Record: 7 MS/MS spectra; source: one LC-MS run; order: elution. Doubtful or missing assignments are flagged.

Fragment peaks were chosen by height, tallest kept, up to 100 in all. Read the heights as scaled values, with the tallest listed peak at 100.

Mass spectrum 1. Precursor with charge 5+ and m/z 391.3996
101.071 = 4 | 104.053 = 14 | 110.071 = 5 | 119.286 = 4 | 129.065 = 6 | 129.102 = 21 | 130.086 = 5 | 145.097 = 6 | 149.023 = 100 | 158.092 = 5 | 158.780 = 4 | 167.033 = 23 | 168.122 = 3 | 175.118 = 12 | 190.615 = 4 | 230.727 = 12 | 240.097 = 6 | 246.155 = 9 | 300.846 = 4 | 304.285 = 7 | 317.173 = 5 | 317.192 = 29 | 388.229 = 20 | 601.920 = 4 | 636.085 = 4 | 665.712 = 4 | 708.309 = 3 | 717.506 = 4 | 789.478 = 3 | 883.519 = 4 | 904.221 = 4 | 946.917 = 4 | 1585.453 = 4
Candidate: QQELKDVGHRDQMAAAR
Match probability: 90%
Fragment annotation:
ion	m/z
y(1)	175.118
y(2)	246.155
y(3)	317.192
y(4)	388.229
y(1)-NH3	158.092
b(2)-NH3	240.097
a(1)	101.071
M immonium	104.053
H immonium	110.071

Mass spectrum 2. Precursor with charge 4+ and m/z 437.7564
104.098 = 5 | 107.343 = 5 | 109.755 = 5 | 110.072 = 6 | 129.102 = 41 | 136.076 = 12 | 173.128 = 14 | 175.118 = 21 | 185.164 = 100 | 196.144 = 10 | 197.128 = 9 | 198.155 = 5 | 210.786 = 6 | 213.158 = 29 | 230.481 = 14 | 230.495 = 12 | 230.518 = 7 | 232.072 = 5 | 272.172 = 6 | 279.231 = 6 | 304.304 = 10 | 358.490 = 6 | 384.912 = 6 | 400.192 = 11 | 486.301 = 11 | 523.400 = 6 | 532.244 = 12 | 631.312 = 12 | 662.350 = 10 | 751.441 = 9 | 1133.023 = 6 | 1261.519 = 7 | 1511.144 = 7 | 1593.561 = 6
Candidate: LVLVGDGGTGKTTFVKR
Match probability: 90%
Fragment annotation:
ion	m/z
y(1)	175.118
y(6)	751.441
y(13)²⁺	662.350
b(2)	213.158
a(2)	185.164

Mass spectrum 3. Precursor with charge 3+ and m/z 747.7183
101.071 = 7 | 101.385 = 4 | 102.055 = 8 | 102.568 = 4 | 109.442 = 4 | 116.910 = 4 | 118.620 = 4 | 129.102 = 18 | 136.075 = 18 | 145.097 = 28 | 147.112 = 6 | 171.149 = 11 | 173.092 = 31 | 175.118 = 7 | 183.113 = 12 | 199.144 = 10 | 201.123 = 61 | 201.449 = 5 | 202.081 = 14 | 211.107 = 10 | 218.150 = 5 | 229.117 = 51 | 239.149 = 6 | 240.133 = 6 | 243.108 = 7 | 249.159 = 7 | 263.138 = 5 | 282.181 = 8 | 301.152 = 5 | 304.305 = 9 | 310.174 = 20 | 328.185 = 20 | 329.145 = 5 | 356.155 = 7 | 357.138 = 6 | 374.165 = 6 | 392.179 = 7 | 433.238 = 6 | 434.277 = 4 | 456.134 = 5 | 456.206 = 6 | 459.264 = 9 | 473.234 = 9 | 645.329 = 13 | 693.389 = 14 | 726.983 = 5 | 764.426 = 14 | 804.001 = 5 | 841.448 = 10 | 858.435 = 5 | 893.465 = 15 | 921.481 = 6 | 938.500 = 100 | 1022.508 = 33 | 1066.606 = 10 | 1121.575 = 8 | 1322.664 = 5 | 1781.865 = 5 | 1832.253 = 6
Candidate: EVVVYLDDNQKPPVGEGLNR
Match probability: 90%
Fragment annotation:
ion	m/z
y(1)	175.118
y(4)	459.264
y(6)	645.329
y(8)	841.448
y(9)	938.500
b(2)	229.117
b(3)	328.185
y(9)-NH3	921.481
b(2)-H2O	211.107
b(3)-H2O	310.174
a(1)	102.055
a(2)	201.123
int. VV-CO	171.149
int. VV	199.144
int. NQ	243.108
int. VY	263.138
int. YLD	392.179
Q immonium	101.071
Y immonium	136.075
Further peaks fit a co-eluting peptide: TASNVEEAFINTAK/2 at m/z 747.87, with y(1) 147.112, b(2) 173.092, y(2) 218.150, b(4) 374.165, y(4) 433.238, b(5) 473.234, y(6) 693.389, y(7) 764.426, y(8) 893.465, y(9) 1022.508, y(10) 1121.575

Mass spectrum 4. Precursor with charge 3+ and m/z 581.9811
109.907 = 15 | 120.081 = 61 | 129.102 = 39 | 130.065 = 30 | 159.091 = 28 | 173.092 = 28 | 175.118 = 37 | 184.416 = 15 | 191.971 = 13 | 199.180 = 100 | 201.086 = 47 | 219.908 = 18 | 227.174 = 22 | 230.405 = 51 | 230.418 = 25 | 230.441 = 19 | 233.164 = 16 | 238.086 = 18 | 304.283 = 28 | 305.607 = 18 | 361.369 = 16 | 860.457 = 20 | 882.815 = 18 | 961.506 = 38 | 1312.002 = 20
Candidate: IIAELNETWEEKLR
Match probability: 80%
Competing matches: something else (20%)
Fragment annotation:
ion	m/z
y(1)	175.118
y(6)	860.457
y(7)	961.506
b(2)	227.174
a(2)	199.180
W immonium	159.091

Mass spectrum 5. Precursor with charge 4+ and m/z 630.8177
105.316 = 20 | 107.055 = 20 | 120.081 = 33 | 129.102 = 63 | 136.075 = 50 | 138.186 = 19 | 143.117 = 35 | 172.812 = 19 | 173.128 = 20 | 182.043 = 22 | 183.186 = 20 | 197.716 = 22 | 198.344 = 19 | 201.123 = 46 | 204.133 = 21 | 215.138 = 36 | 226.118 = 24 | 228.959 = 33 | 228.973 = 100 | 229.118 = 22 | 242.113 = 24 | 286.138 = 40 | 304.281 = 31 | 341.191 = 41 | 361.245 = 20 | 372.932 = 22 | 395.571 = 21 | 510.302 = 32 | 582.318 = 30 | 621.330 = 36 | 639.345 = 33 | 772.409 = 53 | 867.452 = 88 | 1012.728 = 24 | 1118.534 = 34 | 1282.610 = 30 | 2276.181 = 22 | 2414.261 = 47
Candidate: [+42.0106]-SKGPAVGIDLGTTYSC[+57.0215]VGVFQHGK
Match probability: 90%
Fragment annotation:
ion	m/z
y(2)	204.133
y(3)	341.191
y(7)	772.409
y(10)	1118.534
b(6)	582.318
b(7)	639.345
b(9)	867.452
y(1)-H2O	129.102
b(7)-H2O	621.330
int. GPA	226.118
int. GID	286.138
F immonium	120.081
Y immonium	136.075

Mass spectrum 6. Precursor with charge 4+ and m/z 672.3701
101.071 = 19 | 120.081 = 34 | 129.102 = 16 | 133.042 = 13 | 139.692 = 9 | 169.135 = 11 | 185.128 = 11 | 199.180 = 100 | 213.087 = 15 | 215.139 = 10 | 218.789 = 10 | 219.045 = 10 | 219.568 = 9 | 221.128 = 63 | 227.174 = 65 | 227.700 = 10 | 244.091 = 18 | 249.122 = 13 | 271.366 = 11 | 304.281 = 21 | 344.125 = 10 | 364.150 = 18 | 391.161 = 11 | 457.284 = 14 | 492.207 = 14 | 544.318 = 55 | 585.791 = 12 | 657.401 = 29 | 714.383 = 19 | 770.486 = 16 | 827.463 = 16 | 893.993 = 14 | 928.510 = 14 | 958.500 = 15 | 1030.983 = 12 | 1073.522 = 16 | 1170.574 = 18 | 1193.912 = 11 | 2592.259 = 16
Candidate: ILTFDQLALDSPKGC[+57.0215]GTVLLSGPRK
Match probability: 90%
Fragment annotation:
ion	m/z
y(4)	457.284
y(5)	544.318
y(6)	657.401
y(7)	770.486
y(18)²⁺	928.510
b(2)	227.174
y(1)-H2O	129.102
a(2)	199.180
int. LA	185.128
int. LT	215.139
int. TF-CO	221.128
int. DQ	244.091
int. TF	249.122
int. TFD	364.150
int. FDQ	391.161
int. TFDQ	492.207
Q immonium	101.071
F immonium	120.081
C(cam) immonium	133.042

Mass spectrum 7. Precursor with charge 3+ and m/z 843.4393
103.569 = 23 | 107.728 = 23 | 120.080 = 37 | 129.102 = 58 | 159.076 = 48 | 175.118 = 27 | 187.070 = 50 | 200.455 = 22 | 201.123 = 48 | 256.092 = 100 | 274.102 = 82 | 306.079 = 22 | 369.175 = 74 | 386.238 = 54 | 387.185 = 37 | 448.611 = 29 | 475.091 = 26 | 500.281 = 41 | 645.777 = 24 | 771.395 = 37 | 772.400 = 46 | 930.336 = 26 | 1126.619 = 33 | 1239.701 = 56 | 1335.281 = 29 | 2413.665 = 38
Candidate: DASLMVTNDGATILKNIGVDNPAAK
Match probability: 90%
Fragment annotation:
ion	m/z
y(4)	386.238
y(5)	500.281
y(8)	771.395
y(11)	1126.619
y(12)	1239.701
b(2)	187.070
b(3)	274.102
b(4)	387.185
y(1)-H2O	129.102
y(2)-NH3	201.123
b(3)-H2O	256.092
b(4)-H2O	369.175
a(2)	159.076

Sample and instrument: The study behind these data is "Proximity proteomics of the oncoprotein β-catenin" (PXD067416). The sample was taken from Homo sapiens. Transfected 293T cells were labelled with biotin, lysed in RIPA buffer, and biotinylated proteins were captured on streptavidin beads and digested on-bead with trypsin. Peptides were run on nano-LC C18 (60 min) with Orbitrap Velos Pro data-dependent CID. The digest was prepared with trypsin. Acquired on LTQ Orbitrap Velos with HCD.